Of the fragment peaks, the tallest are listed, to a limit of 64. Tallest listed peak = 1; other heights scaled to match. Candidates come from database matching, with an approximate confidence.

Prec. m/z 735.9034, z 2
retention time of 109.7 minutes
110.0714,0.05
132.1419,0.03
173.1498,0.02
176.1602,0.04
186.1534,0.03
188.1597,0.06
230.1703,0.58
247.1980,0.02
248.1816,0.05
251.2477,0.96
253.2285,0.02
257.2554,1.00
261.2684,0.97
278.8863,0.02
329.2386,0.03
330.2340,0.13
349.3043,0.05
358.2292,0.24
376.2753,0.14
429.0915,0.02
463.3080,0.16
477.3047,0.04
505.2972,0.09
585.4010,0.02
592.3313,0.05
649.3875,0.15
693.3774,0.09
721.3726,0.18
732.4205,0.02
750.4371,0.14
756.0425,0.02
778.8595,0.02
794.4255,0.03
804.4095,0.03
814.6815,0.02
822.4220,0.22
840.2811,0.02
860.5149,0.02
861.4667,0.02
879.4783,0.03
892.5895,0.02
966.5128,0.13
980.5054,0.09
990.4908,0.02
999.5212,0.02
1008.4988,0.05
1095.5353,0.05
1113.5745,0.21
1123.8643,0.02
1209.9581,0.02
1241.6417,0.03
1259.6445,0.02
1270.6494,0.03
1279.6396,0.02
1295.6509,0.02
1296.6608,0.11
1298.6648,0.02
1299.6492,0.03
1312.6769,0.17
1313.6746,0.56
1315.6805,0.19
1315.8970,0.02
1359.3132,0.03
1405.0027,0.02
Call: [TMT6plex]-QFSETWSK[TMT6plex]
Certainty: high, 99%
Mass error: +0.2 ppm | Intensity explained: 38% | Bonds covered: 7 of 7 | Precursor neutral mass: 1469.792 Da
Marked peaks: {"y1+": 376.2753, "y2+": 463.3080, "y3+": 649.3875, "y4+": 750.4371, "y5+": 879.4783, "y6+": 966.5128, "y7+": 1113.5745, "b1+": 358.2292, "b2+": 505.2972, "b3+": 592.3313, "b4+": 721.3726, "b5+": 822.4220, "b6+": 1008.4988, "b7+": 1095.5353, "y4-H2O+": 732.4205, "y5-H2O+": 861.4667, "b5-H2O+": 804.4095, "b6-H2O+": 990.4908, "a1+": 330.2340, "a2+": 477.3047, "a4+": 693.3774, "a5+": 794.4255, "a6+": 980.5054, "tag ion": 230.1703}

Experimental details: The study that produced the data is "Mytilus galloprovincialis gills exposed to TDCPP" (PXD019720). In terms of species, the sample is from Mytilus galloprovincialis. Sample conditions: run type: fraction series; material: gills; mixed conditions: control, solvent control (acetone) and TDCPP 10 µg/L at 7 and 28 days; extract: high pH reversed-phase peptide fraction; fraction: fraction 6. Protease for the digest: trypsin. MS instrument: LTQ Orbitrap Elite.